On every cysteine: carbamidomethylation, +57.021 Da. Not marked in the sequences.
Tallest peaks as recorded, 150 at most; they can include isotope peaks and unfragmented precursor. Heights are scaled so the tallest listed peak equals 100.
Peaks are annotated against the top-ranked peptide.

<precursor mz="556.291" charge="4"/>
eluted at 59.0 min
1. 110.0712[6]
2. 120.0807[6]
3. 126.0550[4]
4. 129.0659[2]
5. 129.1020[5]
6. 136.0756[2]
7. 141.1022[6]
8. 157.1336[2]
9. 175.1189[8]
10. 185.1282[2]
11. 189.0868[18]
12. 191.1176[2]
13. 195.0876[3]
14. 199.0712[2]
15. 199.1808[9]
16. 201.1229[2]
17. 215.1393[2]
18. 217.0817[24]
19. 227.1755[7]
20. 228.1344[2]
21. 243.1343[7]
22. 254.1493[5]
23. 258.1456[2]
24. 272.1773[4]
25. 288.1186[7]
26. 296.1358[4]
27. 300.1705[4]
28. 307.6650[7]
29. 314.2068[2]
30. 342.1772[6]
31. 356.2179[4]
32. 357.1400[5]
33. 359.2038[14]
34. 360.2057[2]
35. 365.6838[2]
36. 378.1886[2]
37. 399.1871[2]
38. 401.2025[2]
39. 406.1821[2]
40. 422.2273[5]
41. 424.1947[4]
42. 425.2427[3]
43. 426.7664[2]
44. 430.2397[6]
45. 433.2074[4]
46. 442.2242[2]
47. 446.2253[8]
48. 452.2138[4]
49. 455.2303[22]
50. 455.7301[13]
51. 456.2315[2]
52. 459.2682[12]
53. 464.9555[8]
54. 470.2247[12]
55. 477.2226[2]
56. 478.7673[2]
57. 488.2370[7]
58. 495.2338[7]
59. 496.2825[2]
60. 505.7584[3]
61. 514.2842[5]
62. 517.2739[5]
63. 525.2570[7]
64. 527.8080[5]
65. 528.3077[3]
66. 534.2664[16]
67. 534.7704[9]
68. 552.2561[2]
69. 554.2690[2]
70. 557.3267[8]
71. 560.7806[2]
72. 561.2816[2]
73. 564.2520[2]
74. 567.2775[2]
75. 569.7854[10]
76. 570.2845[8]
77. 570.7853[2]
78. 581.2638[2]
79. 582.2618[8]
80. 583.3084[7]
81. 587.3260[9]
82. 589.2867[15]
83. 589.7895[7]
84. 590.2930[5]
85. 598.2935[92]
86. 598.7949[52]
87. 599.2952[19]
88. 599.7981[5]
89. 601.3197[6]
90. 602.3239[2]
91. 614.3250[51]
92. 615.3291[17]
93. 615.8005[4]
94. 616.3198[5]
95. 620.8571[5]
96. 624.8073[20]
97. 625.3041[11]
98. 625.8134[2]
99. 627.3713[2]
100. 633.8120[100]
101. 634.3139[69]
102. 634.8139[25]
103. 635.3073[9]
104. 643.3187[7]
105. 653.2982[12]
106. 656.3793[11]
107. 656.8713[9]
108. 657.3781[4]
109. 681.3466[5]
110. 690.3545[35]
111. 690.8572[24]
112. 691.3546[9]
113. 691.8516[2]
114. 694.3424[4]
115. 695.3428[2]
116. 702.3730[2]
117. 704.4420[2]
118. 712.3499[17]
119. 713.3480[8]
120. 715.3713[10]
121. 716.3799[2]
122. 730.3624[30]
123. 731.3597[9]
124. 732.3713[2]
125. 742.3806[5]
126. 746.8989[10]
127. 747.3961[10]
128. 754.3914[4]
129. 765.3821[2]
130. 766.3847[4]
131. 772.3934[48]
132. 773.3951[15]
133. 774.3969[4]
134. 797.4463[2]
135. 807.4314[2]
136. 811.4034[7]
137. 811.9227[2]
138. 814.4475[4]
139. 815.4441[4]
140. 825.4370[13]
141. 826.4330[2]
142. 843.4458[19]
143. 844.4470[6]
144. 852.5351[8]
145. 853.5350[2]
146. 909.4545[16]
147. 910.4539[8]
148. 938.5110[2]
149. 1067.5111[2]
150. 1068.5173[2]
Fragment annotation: 110.0712 imm. H, 129.0659 internal AG, 157.1336 internal LA-CO, 175.1189 y1+, 185.1282 internal LA, 189.0868 a2+, 195.0876 internal HG, 199.0712 b2-H2O+, 199.1808 internal LL-CO, 201.1229 internal SL, 215.1393 internal LQ[+0.9840]-CO, 217.0817 b2+, 227.1755 internal LL, 243.1343 internal LQ[+0.9840], 288.1186 b3+, 296.1358 internal GTH, 307.6650 y6++, 314.2068 internal SLL, 342.1772 y3-NH3+, 356.2179 internal LLQ[+0.9840], 357.1400 b4-H2O+, 359.2038 y3+, 360.2057 y3+ iso1, 378.1886 y8-NH3++, 401.2025 internal EASL, 430.2397 y4+, 446.2253 y9-H2O++, 455.2303 y9++, 455.7301 y9++ iso1, 456.2315 y9++ iso2, 470.2247 b5-H2O+, 488.2370 b5+, 505.7584 y10++, 517.2739 y5+, 525.2570 y11-H2O++, 534.2664 y11++, 534.7704 y11++ iso1, 560.7806 y12-H2O++, 561.2816 y12-H2O++ iso1, 569.7854 y12++, 570.2845 y12++ iso1, 570.7853 y12++ iso2, 583.3084 b6-H2O+, 589.2867 y13-H2O++, 589.7895 y13-H2O++ iso1, 590.2930 y13-H2O++ iso2, 598.2935 y13++, 598.7949 y13++ iso1, 599.2952 y13++ iso2, 599.7981 y13++ iso3, 601.3197 b6+, 602.3239 b6+ iso1, 614.3250 y6+, 615.3291 y6+ iso1, 624.8073 y14-H2O++, 625.3041 y14-H2O++ iso1, 633.8120 y14++, 634.3139 y14++ iso1, 634.8139 y14++ iso2, 681.3466 y15-H2O++, 690.3545 y15++, 690.8572 y15++ iso1, 691.3546 y15++ iso2, 691.8516 y15++ iso3, 712.3499 b7-H2O+, 713.3480 b7-H2O+ iso1, 715.3713 y7+, 716.3799 y7+ iso1, 730.3624 b7+, 731.3597 b7+ iso1, 746.8989 y16++, 747.3961 y16++ iso1, 754.3914 b16++, 772.3934 y8+, 773.3951 y8+ iso1, 774.3969 y8+ iso2, 825.4370 b8-H2O+, 826.4330 b8-H2O+ iso1, 843.4458 b8+, 844.4470 b8+ iso1, 909.4545 y9+, 910.4539 y9+ iso1, 938.5110 b9-H2O+
Candidate sequences:
* SEASLLQ[+0.9840]LLAGAGTHGTPSAPSR [very high]
Calculated monoisotopic mass: 2221.1339 Da
Explained intensity: 79%
Bonds covered: 19 of 22
Order not fixed by the main ion series: S1-E2, S4-L5, P21-S22

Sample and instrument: Sample origin: Homo sapiens. Proteins were cut into peptides with trypsin. Fragmentation type: HCD.